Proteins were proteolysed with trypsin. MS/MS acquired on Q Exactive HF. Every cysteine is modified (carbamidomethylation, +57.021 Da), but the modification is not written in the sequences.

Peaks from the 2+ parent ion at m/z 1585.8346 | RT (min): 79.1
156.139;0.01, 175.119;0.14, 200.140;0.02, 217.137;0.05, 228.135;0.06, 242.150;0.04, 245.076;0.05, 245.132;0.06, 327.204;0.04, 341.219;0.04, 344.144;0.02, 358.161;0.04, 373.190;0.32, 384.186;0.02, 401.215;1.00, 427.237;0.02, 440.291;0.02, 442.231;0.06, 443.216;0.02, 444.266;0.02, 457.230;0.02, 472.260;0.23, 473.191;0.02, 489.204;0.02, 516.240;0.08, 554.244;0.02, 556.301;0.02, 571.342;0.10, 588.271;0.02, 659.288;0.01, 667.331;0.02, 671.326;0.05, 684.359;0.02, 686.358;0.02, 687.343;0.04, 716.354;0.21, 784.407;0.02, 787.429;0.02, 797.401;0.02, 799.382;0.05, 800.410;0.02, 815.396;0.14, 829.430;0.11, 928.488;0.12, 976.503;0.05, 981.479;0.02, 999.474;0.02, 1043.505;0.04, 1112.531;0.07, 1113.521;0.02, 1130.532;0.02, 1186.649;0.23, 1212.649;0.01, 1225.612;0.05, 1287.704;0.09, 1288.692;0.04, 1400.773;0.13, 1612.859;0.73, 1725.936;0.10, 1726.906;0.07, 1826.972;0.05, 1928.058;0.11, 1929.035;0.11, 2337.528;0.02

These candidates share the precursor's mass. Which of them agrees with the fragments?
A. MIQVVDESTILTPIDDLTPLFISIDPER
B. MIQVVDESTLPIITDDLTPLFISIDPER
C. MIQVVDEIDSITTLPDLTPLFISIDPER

C fits best. Count the b and y ions that match: 14 for A, 14 for B and 21 for C.

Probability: 99%
Fragment matches:
mz,ion
175.119,y1
401.215,y3
516.240,y4
716.354,y6
829.430,y7
976.503,y8
1186.649,y10
1287.704,y11
1400.773,y12
1612.859,y14
1725.936,y15
1826.972,y16
1928.058,y17
245.132,b2
373.190,b3
472.260,b4
686.358,b6
815.396,b7
928.488,b8
1043.505,b9
1130.532,b10
384.186,y3-NH3
797.401,b7-H2O
1112.531,b10-H2O
1113.521,b10-NH3
1225.612,b11-H2O
217.137,a2
444.266,a4
200.140,internal QV-CO
228.135,internal QV
242.150,internal IQ
245.076,internal DE
327.204,internal QVV
341.219,internal IQV
344.144,internal VDE
358.161,internal DEI
442.231,internal QVVD
443.216,internal VVDE
457.230,internal VDEI
473.191,internal DEID